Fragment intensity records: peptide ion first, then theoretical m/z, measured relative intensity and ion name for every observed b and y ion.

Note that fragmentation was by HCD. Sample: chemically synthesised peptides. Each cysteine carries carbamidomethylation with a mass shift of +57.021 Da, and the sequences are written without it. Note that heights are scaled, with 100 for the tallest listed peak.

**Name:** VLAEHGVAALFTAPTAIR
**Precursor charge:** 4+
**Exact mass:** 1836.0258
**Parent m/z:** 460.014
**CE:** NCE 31
Ion m/z|norm. int.|label
175.12|31|y1
213.16|24|b2
275.65|4|b5++
279.17|16|y5++
288.20|8|y2
359.24|14|y3
389.22|9|b8++
424.73|9|b9++
481.28|11|b10++
550.30|7|b5
557.34|94|y5
607.32|13|b6
628.38|12|y6
706.39|17|b7
729.43|6|y7
777.43|29|b8
848.46|100|b9
961.55|61|b10
1108.61|8|b11

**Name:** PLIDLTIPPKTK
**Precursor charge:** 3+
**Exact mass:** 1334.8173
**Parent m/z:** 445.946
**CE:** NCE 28
Ion m/z|norm. int.|label
147.11|2|y1
211.14|7|b2
248.16|3|y2
285.68|45|y5++
324.23|6|b3
342.23|1|y6++
376.26|2|y3
439.26|18|b4
449.29|1|y8++
473.31|21|y4
506.81|1|y9++
552.34|19|b5
563.35|2|y10++
570.36|100|y5
619.89|1|y11++
653.39|20|b6
683.45|5|y6
766.47|1|b7
784.49|2|y7
897.58|1|y8
1012.60|1|y9

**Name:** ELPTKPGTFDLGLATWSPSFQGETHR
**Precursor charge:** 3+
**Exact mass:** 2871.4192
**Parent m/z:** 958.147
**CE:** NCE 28
Ion m/z|norm. int.|label
175.12|13|y1
243.13|10|b2
312.18|4|y2
413.23|8|y3
529.75|37|y9++
542.27|2|y4
569.33|2|b5
573.27|13|y10++
599.29|15|y5
628.83|6|b12++
666.31|3|y11++
685.37|4|b13++
716.83|6|y12++
727.35|13|y6
752.35|4|y13++
874.42|9|y7
961.45|12|y8
1058.50|100|y9
1086.55|6|b10
1145.53|58|y10
1152.56|10|y21++
1199.63|7|b11
1256.65|6|b12
1315.65|5|y24++
1331.61|21|y11
1432.66|15|y12
1440.77|4|b14
1503.70|8|y13
1541.82|2|b15

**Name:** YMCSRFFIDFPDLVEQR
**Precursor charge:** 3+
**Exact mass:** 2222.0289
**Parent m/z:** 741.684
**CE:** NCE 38
Ion m/z|norm. int.|label
175.12|54|y1
303.18|58|y2
428.73|6|y7++
432.22|29|y3
455.14|7|b3
531.29|43|y4
644.37|95|y5
698.27|20|b5
759.40|69|y6
845.34|9|b6
856.45|100|y7
964.97|11|y15++
992.41|15|b7
1003.52|31|y8
1105.50|5|b8
1118.55|14|y9
1220.52|86|b9
1367.59|7|b10

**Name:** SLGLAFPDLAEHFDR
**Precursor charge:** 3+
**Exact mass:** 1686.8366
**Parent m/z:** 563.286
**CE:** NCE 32
Ion m/z|norm. int.|label
175.12|14|y1
201.12|44|b2
219.11|6|y3++
258.14|39|b3
371.23|3|b4
437.21|9|y3
444.22|11|y7++
501.74|7|y8++
550.26|100|y9++
574.27|18|y4
623.80|27|y10++
659.31|9|y11++
703.32|14|y5
744.37|6|y13++
774.35|24|y6
887.44|19|y7
1002.46|16|y8
1099.52|66|y9
1246.59|4|y10

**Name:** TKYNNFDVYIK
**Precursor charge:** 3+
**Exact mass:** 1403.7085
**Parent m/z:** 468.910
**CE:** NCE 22
Ion m/z|norm. int.|label
147.11|12|y1
212.13|3|y3++
230.15|9|b2
254.13|1|b4++
260.20|10|y2
261.67|4|y4++
311.15|9|b5++
319.18|2|y5++
384.69|7|b6++
392.72|13|y6++
393.21|6|b3
423.26|31|y3
442.20|8|b7++
449.74|2|y7++
491.74|1|b8++
506.76|1|y8++
507.26|6|b4
522.33|38|y4
573.27|1|b9++
588.29|4|y9++
621.30|26|b5
637.36|100|y5
652.34|5|y10++
768.37|1|b6
784.42|14|y6
883.39|4|b7
898.47|1|y7
982.46|2|b8
1012.51|1|y8
1145.53|1|b9

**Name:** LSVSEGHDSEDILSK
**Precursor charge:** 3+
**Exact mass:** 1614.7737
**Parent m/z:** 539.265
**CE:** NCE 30
Ion m/z|norm. int.|label
147.11|13|y1
201.12|32|b2
234.14|24|y2
300.19|1|b3
347.23|12|y3
460.31|10|y4
522.25|12|y9++
550.76|18|y10++
575.34|3|y5
578.74|1|b11++
615.29|11|y11++
658.80|91|y12++
704.38|3|y6
708.34|88|y13++
751.85|100|y14++
791.41|6|y7
906.44|11|y8
1100.52|4|y10
1156.48|5|b11
1269.56|4|b12
1316.60|3|y12

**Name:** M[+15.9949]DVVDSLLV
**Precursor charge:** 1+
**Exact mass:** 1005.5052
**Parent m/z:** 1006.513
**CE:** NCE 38
Ion m/z|norm. int.|label
231.17|2|y2
263.07|74|b2
362.14|100|b3
461.21|7|b4
576.23|3|b5
663.27|2|b6

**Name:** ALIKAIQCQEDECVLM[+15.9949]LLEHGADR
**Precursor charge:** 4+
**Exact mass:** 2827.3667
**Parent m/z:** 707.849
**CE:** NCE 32
Ion m/z|norm. int.|label
175.12|67|y1
185.13|100|b2
298.21|21|b3
418.20|59|y4
426.31|21|b4
449.76|17|b8++
455.74|19|y8++
477.24|12|y12+++
497.34|35|b5
513.79|16|b9++
529.26|21|y9++
555.26|70|y5
585.80|61|y10++
610.43|52|b6
635.33|32|y11++
635.83|17|b11++
684.31|63|y6
715.35|51|y12++
738.49|58|b7
779.87|23|y13++
780.36|34|b13++
797.39|50|y7
823.40|14|b21+++
837.38|64|y14++
898.52|19|b8
901.91|48|y15++
910.47|55|y8
1057.51|27|y9
1170.59|29|y10

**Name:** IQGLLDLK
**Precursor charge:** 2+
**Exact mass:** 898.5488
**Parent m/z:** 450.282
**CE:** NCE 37
Ion m/z|norm. int.|label
147.11|65|y1
242.15|25|b2
260.20|100|y2
299.17|36|b3
375.22|50|y3
488.31|32|y4
601.39|17|y5
658.41|62|y6
786.47|13|y7

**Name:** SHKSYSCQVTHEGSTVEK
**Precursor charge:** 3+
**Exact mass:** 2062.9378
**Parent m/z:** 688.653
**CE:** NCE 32
Ion m/z|norm. int.|label
147.11|17|y1
225.10|100|b2
276.16|13|y2
353.19|10|b3
375.22|5|y3
440.23|7|b4
443.72|6|y8++
489.71|5|b8++
494.24|8|y9++
563.30|4|y5
620.33|15|y6
687.82|5|y12++
722.82|6|b12++
731.34|17|y13++
749.37|18|y7
751.33|4|b13++
794.84|4|b14++
812.87|11|y14++
845.37|5|b15++
856.38|37|y15++
886.43|19|y8
894.90|5|b16++
920.43|58|y16++
959.42|7|b17++
978.41|5|b8
987.47|31|y9
1077.48|5|b9
1086.54|11|y10
1214.60|5|y11
1461.66|4|y13

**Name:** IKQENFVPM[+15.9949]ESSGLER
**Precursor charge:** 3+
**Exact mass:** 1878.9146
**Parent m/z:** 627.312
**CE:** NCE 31
Ion m/z|norm. int.|label
175.12|14|y1
242.19|3|b2
304.16|2|y2
307.17|1|b5++
370.24|3|b3
380.70|4|b6++
417.25|1|y3
430.24|1|b7++
462.71|2|y8++
474.27|6|y4
478.76|1|b8++
499.29|2|b4
511.23|100|y9++
560.77|3|y10++
561.30|14|y5
613.33|8|b5
648.33|22|y6
760.40|23|b6
777.37|32|y7
859.47|18|b7
924.41|12|y8
1021.46|38|y9

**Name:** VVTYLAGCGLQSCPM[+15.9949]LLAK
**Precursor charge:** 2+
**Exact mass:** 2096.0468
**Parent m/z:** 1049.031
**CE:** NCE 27
Ion m/z|norm. int.|label
147.11|9|y1
199.14|13|b2
218.15|27|y2
300.19|20|b3
331.23|19|y3
444.32|8|y4
463.26|16|b4
576.34|22|b5
647.38|20|b6
688.41|60|y6
704.40|7|b7
725.85|3|y13++
761.36|8|y14++
817.91|8|y15++
848.44|22|y7
864.43|9|b8
899.44|8|y16++
921.45|9|b9
935.47|54|y8
949.96|7|y17++
1034.53|11|b10
1063.53|37|y9
1162.59|9|b11
1176.61|14|y10
1233.63|55|y11
1249.62|2|b12
1393.66|28|y12
1409.66|5|b13
1450.69|100|y13
1521.72|72|y14
1634.81|16|y15
1898.92|2|y17

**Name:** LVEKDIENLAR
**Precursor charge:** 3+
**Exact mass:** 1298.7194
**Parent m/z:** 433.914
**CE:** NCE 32
Ion m/z|norm. int.|label
175.12|54|y1
213.16|23|b2
246.16|36|y2
359.24|22|y3
471.25|14|b8++
473.28|71|y4
479.77|39|y8++
544.29|28|y9++
585.32|30|b5
593.82|17|y10++
602.33|76|y5
698.41|12|b6
715.41|41|y6
830.44|100|y7